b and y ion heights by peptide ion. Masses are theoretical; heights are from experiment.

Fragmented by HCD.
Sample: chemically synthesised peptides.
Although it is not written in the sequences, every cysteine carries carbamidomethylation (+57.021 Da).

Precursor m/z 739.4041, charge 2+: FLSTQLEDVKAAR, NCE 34
175.119 24 y1
246.156 13 y2
261.160 79 b2
317.193 33 y3
348.192 21 b3
394.717 2 y7(2+)
445.288 31 y4
449.239 2 b4
451.259 9 y8(2+)
515.288 12 y9(2+)
544.357 70 y5
565.812 23 y10(2+)
577.298 6 b5
609.328 40 y11(2+)
659.383 51 y6
665.870 8 y12(2+)
690.382 2 b6
788.426 91 y7
901.510 100 y8
934.452 1 b8
1029.569 40 y9
1130.616 34 y10
1217.648 94 y11
1330.733 4 y12

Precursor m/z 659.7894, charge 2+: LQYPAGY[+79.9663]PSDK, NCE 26
242.150 83 b2
405.213 25 b3
446.225 8 y4
457.686 18 y8(2+)
539.218 41 y9(2+)
603.247 1 y10(2+)
689.254 1 y5
746.276 8 y6
817.313 9 y7
873.354 2 b7
914.366 100 y8
1077.429 45 y9

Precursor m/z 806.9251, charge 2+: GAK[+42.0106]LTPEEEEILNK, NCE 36
129.066 7 b2
147.113 3 y1
261.156 14 y2
299.171 100 b3
374.240 11 y3
412.255 4 b4
487.324 10 y4
513.303 5 b5
550.777 2 y9(2+)
616.366 6 y5
745.409 4 y6
874.452 4 y7
1003.494 2 y8
1100.547 25 y9
1201.595 9 y10
1314.679 3 y11

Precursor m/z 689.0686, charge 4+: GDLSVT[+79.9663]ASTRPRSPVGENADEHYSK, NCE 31
147.113 26 y1
173.056 21 b2
199.108 9 y3(2+)
234.145 29 y2
286.140 19 b3
332.158 7 y5(2+)
373.172 16 b4
397.208 28 y3
482.212 20 y8(2+)
534.267 23 y4
648.317 15 y17(3+)
663.310 24 y5
677.328 17 y18(3+)
701.007 40 y19(3+)
753.359 16 b14(2+)
778.337 52 y6
802.893 10 b15(2+)
823.378 100 y22(3+)
831.404 15 b16(2+)
843.398 13 y15(2+)
849.374 25 y7
861.073 26 y23(3+)
895.925 32 b17(2+)
952.947 13 b18(2+)
963.417 12 y8
1015.488 9 y18(2+)

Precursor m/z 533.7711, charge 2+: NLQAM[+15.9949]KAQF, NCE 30
166.086 56 y1
228.134 76 b2
294.145 12 y2
351.684 9 b6(2+)
356.193 53 b3
387.202 9 b7(2+)
420.208 15 y7(2+)
427.230 12 b4
476.750 9 y8(2+)
493.277 35 y4
574.265 6 b5
640.312 26 y5
702.360 6 b6
711.349 100 y6
773.397 24 b7
839.408 65 y7
901.456 15 b8

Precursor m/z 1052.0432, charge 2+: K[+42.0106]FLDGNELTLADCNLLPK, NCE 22
244.166 88 y2
318.181 25 b2
357.250 22 y3
431.265 22 b3
470.334 3 y4
546.292 26 b4
584.377 4 y5
603.314 3 b5
717.357 8 b6
744.407 12 y6
846.399 17 b7
859.434 29 y7
873.922 9 b15(2+)
893.456 17 y16(2+)
930.471 57 y8
959.483 19 b8
966.990 3 y17(2+)
1043.555 100 y9
1060.531 13 b9
1144.603 53 y10
1173.615 15 b10
1244.652 10 b11
1257.687 28 y11
1359.679 7 b12
1386.730 14 y12
1500.773 7 y13
1519.710 1 b13
1557.794 18 y14
1672.821 17 y15
1746.837 7 b15
1785.905 8 y16
1859.921 20 b16

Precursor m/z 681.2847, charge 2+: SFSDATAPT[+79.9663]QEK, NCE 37
147.113 26 y1
235.108 100 b2
276.155 12 y2
322.140 12 b3
404.214 27 y3
437.167 9 b4
682.281 28 y5
753.318 24 y6
854.366 14 y7
925.403 16 y8